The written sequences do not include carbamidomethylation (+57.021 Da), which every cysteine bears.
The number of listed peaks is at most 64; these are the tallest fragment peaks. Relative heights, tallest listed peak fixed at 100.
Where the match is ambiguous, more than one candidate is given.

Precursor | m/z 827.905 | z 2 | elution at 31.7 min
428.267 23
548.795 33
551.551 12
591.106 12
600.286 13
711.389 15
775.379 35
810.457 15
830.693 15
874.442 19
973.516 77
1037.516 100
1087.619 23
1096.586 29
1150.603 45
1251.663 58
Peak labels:
- 428.267: y4
- 775.379: y7
- 874.442: y8
- 1037.516: y9
- 1150.603: y10
- 1251.663: y11
- 711.389: y7-CH4SO
- 810.457: y8-CH4SO
- 973.516: y9-CH4SO
- 600.286: b6-H2O
Best candidate: GMQSTIYVEM[Oxidation]APGVR
Match probability: 90%
Chemical formula: C70H115N19O23S2
Calculated mass: 1653.7855 Da
Share of listed intensity explained: 76%
Bonds covered: 6 of 14
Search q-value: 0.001
Measured neutral mass: 1653.795 Da

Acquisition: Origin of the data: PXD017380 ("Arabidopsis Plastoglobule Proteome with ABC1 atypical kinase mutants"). Species of origin: Arabidopsis thaliana. Experimental condition: strain: Col-0; time: 2.5 weeks growth; medium: soil, 16 hour photoperiod. Peptides were generated by digestion with trypsin. The instrument was Q Exactive.